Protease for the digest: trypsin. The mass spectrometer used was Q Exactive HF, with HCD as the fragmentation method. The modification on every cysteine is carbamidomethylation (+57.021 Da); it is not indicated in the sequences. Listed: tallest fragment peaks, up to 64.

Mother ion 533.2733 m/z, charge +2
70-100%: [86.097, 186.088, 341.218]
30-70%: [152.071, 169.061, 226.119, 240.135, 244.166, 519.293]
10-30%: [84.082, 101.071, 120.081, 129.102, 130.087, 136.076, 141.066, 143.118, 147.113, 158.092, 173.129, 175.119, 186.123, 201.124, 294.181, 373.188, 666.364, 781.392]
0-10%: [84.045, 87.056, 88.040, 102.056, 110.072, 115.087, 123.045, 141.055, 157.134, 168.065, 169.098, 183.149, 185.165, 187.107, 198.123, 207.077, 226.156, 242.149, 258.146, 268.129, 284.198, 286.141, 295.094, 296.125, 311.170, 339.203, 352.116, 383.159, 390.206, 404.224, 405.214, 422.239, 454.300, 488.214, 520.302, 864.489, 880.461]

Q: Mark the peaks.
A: [(147.113, "y1"), (294.181, "y2"), (422.239, "y3"), (519.293, "y4"), (666.364, "y5"), (781.392, "y6"), (880.461, "y7"), (186.088, "b2"), (129.102, "y1-H2O"), (130.087, "y1-NH3"), (405.214, "y3-NH3"), (169.061, "b2-NH3"), (268.129, "b3-NH3"), (383.159, "b4-NH3"), (158.092, "a2"), (373.188, "int FPQ"), (488.214, "int DFPQ"), (84.045, "Imm-Q-NH3"), (84.082, "Imm-K-NH3"), (87.056, "Imm-N"), (88.040, "Imm-D"), (101.071, "Imm-Q"), (120.081, "Imm-F")]

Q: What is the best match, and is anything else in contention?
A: ANVDFPQFK
Assignment confidence: 99%

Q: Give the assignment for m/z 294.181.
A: That's y2 at m/z 294.181, in other words the last 2 residues (FK), charge 1+.

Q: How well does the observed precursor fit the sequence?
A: Error +2.8 ppm vs. calculated m/z 533.2718.

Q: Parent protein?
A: Carboxypeptidase (ctsa-4.2, O76725, Caenorhabditis elegans), residues 181 to 189.